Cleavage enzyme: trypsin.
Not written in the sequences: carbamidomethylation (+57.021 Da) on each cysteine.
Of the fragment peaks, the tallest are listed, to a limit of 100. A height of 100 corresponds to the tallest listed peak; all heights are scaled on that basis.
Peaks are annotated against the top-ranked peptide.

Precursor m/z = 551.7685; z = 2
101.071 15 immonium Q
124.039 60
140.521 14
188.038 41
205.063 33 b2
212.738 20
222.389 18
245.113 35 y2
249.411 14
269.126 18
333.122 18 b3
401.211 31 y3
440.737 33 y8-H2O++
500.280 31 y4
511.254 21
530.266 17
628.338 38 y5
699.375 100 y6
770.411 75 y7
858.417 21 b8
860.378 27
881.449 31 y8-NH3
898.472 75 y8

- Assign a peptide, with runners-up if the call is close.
  GM[+15.9949]QAAQVRPE
ID confidence: 99%